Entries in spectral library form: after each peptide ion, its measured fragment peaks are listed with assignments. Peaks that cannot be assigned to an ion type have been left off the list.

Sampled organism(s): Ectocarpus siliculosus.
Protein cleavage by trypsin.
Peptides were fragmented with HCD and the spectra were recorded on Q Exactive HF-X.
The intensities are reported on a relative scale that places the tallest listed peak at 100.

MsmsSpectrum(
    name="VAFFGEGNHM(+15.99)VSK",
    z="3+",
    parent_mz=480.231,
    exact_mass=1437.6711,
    mz=np.array([102.06,104.05,110.07,120.08,129.10,130.09,143.12,147.11,171.11,216.13,234.15,334.14,352.17,455.72,487.72,529.26,561.26,602.79,634.79,670.31,724.37,788.37,910.44,974.44,1121.50]),
    I=np.array([8,4,23,100,47,11,39,21,25,3,10,3,3,8,14,9,23,4,7,5,6,8,10,14,4]),
    label=["immonium E","immonium M","immonium H","immonium F","y1-H2O","y1-NH3","a2","y1","b2","y2-H2O","y2","int FGE","int FFG","y9-CH4SO^2","y9^2","y10-CH4SO^2","y10^2","y11-CH4SO^2","y11^2","y12^2","y7-CH4SO","y7","y9-CH4SO","y9","y10"]
)
Confidence: 99%